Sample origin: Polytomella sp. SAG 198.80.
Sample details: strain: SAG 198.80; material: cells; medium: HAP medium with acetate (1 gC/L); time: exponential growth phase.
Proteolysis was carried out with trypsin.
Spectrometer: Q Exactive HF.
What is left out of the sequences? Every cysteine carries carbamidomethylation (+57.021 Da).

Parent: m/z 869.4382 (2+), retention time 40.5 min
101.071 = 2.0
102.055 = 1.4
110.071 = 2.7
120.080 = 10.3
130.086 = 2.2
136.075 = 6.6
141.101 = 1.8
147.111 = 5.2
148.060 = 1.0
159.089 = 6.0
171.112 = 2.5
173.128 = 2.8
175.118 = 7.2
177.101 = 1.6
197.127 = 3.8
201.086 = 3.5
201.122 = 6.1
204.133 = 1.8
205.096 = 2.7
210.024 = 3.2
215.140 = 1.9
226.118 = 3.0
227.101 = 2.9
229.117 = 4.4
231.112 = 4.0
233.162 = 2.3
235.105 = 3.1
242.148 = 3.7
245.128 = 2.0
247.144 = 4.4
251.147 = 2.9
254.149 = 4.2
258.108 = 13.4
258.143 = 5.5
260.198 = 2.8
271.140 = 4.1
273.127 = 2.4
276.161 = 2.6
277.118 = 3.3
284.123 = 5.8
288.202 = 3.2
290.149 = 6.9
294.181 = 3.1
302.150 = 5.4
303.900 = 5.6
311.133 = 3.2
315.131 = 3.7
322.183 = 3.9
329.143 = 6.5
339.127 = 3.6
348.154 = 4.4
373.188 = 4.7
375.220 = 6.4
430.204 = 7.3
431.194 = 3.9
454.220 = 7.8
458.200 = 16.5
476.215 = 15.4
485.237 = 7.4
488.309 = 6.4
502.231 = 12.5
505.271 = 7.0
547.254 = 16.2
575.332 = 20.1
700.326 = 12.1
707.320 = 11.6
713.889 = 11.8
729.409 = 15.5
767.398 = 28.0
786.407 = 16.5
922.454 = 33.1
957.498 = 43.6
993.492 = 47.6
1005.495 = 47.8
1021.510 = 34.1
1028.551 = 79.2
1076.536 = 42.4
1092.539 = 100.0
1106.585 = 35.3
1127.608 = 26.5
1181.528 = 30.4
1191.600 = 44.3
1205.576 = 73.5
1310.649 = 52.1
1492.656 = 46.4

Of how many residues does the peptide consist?
It has 17 residues.

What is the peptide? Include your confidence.
1. GAEFAAVAVEM[Oxidation]ASLVEK - 90%
2. GAEAFAVAVEM[Oxidation]ASLVEK - 5%
Two adjacent residues could be the other way round.

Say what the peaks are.
a2 at 101.071 | imm E at 102.055 | imm F at 120.080 | y1-NH3 at 130.086 | y1 at 147.111 | internal AAV at 242.148 | b3 at 258.108 | y2-H2O at 258.143 | internal FAA at 290.149 | internal AEF at 348.154 | y3 at 375.220 | b5-H2O at 458.200 | b5 at 476.215 | y4 at 488.309 | b6 at 547.254 | y5 at 575.332 | y7-CH4SO at 729.409 | y8 at 922.454 | y9 at 1021.510 | y10-CH4SO at 1028.551 | y10 at 1092.539 | y11 at 1191.600

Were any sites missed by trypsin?
Count: 0.

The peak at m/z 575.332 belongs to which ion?
The ion at m/z 575.332 is y5, corresponding to the last 5 residues (SLVEK), charge 1+.

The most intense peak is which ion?
That peak, m/z 1092.539, is y10: the last 10 residues (AVEMASLVEK), charge 1+.

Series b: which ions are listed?
b3, b5 and b6.